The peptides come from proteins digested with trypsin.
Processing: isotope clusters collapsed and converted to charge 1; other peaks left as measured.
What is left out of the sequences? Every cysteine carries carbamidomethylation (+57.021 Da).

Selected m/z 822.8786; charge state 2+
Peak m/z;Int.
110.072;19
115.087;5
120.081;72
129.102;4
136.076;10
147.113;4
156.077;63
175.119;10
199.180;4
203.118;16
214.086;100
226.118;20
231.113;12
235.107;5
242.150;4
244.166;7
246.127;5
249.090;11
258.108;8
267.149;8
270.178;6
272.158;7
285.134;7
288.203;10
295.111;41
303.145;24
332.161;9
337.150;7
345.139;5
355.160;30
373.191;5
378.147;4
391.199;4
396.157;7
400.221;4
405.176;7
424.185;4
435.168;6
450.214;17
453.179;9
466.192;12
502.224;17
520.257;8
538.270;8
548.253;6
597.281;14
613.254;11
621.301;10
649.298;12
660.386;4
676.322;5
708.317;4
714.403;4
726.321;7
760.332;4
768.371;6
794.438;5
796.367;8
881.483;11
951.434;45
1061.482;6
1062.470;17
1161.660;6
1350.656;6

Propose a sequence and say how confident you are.
FM[Oxidation]TGIQPQEFFFH
Confidence: 99%
Close rivals: none in contention

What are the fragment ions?
156.077 [y1], 303.145 [y2], 450.214 [y3], 597.281 [y4], 726.321 [y5], 951.434 [y7], 1350.656 [y11], 295.111 [b2], 396.157 [b3], 453.179 [b4], 285.134 [y2-H2O], 708.317 [y5-H2O], 1061.482 [y8-H2O], 1062.470 [y8-NH3], 231.113 [b2-CH4SO], 332.161 [b3-CH4SO], 378.147 [b3-H2O], 435.168 [b4-H2O], 548.253 [b5-H2O], 226.118 [QP internal], 242.150 [IQ internal], 249.090 [M[Oxidation]T internal], 258.108 [QE internal], 272.158 [TGI internal], 337.150 [PQE-H2O internal], 355.160 [PQE internal], 400.221 [TGIQ internal], 405.176 [QEF internal], 424.185 [EFF internal], 649.298 [PQEFF internal], 796.367 [PQEFFF internal], 110.072 [immonium H], 120.081 [immonium F]

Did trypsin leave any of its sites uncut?
No missed cleavages.

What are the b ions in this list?
b2, b3 and b4.

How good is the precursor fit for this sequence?
Calculation gives m/z 822.8794, hence an error of -1.0 ppm.